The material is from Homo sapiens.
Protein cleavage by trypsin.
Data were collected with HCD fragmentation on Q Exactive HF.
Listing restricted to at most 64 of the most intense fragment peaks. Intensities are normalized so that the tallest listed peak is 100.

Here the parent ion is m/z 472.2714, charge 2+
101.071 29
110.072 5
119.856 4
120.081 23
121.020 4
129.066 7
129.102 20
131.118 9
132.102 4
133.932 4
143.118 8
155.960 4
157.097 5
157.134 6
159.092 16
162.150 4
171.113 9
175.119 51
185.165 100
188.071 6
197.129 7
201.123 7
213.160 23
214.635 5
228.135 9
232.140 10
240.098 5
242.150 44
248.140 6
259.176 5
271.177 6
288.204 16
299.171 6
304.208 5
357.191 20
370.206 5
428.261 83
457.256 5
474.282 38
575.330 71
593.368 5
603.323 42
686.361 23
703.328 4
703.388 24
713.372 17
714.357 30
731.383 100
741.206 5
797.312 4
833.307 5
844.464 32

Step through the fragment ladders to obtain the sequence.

In neutral form, the 2+ precursor at m/z 472.2714 has a mass of 942.528 Da.

Starting from water plus a proton (19.018), the y series reads from the C-terminus:
y1 175.119: +156.101 = R
y2 288.204: +113.085 = L/I
y3 474.282: +186.078 = W
y4 603.323: +129.041 = E
y5 731.383: +128.060 = Q
y6 844.464: +113.081 = L/I
Remaining mass between the last y ion and MH+: 99.07 = V

The spectrum is assigned to VLQEWLR, calculated mass 942.529 Da. Telling L from I takes more than these masses.

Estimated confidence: confident, 99%
Fragment annotation: [(185.165, "a2"), (731.383, "y5"), (175.119, "y1"), (242.150, "int(LQ)"), (603.323, "y4"), (474.282, "y3"), (844.464, "y6"), (714.357, "y5-NH3"), (101.071, "immonium Q"), (213.160, "b2"), (357.191, "y5-H2O^2+"), (713.372, "y5-H2O"), (159.092, "immonium W"), (288.204, "y2"), (271.177, "y2-NH3"), (457.256, "y3-NH3")]